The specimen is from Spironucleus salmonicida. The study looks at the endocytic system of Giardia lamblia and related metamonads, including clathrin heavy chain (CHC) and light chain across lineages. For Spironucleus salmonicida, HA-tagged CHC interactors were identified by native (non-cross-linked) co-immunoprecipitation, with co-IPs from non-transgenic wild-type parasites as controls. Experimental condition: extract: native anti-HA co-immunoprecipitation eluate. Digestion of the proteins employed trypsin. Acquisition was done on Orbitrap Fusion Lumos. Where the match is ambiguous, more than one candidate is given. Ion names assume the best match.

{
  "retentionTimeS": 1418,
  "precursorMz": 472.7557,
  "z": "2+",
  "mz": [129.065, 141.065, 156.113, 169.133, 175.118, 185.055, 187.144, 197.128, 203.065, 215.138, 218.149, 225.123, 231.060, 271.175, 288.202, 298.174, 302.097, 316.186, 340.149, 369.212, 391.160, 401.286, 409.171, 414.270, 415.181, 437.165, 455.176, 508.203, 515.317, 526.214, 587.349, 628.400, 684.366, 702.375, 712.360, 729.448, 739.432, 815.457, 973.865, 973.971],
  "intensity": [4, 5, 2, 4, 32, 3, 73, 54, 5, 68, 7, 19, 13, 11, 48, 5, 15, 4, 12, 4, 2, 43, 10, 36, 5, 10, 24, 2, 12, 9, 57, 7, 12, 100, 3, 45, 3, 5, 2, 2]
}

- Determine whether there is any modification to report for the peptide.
  No.

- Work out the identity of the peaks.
  y6 = 702.375, a2 = 215.138, y5 = 587.349, y2 = 288.202, y3 = 401.286, y1 = 175.118, b4-H2O = 455.176, b2-H2O = 225.123, int(DDA) = 302.097, int(DD) = 231.060, y6-H2O = 684.366, b3-H2O = 340.149, y2-NH3 = 271.175, b5-H2O = 526.214, y7 = 815.457, int(LDDA) = 415.181, int(DD-CO) = 203.065

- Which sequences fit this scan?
  ELDDAIIR [secure]

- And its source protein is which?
  Outer-arm dynein gamma (SS50377_25678, A0A9P8RWI0), residues 3657 to 3664 (not unique: other genes encoding it, 1).